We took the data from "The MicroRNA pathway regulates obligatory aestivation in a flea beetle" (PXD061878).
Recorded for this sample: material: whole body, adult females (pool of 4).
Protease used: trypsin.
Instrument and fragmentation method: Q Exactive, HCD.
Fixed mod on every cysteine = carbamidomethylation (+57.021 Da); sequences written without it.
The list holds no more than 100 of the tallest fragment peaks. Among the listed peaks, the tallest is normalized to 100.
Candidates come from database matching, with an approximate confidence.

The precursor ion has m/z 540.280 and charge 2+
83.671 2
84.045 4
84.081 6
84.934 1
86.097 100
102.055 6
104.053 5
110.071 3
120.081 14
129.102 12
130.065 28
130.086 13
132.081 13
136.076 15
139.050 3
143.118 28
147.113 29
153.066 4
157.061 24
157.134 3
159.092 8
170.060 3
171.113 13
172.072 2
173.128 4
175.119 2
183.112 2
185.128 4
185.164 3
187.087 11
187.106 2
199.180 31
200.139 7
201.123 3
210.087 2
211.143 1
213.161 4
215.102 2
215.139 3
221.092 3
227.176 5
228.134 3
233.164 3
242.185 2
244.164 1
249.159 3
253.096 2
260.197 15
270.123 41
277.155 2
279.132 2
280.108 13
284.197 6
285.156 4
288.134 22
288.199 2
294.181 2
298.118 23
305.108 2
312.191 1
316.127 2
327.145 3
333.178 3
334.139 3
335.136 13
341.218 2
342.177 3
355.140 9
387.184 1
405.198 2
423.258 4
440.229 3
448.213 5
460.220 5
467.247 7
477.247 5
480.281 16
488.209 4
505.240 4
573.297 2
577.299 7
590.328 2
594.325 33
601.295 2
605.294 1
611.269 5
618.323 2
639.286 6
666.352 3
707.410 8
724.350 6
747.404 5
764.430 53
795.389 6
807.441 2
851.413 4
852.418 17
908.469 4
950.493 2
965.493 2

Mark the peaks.
- Imm-L/I, 86.097
- y7+, 764.430
- y5+, 594.325
- y1+, 147.113
- int. GL-CO, 143.118
- b2-H2O+, 298.118
- a2+, 288.134
- y4+, 480.281
- Imm-Y, 136.076
- y2+, 260.197
- y1-NH3+, 130.086
- int. GL, 171.113
- int. NGY, 335.136
- y1-H2O+, 129.102
- b3-H2O+, 355.140
- Imm-W, 159.092
- y6+, 707.410
- y5-NH3+, 577.299
- int. LN-CO, 200.139
- y8-NH3++, 467.247
- Imm-K-NH3, 84.081
- b6-H2O+, 639.286
- a1+, 102.055
- y7-NH3+, 747.404
- y3+, 423.258
- int. GLN, 285.156
- Imm-E-H2O, 84.045
- int. YI-CO, 249.159
- int. LN, 228.134
- int. GY, 221.092
- int. GLNG, 342.177
- y2-H2O+, 242.185
- b2+, 316.127
- int. YI, 277.155
- int. NG, 172.072

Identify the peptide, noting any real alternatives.
EWGLNGYIK
Assignment confidence: 0.99

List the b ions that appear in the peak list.
b2.

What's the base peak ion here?
m/z 86.097 is identified as Imm-L/I, representing the immonium ion of leucine or isoleucine.

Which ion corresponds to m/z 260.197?
That's y2+ at m/z 260.197, in other words the last 2 residues (IK), charge 1+.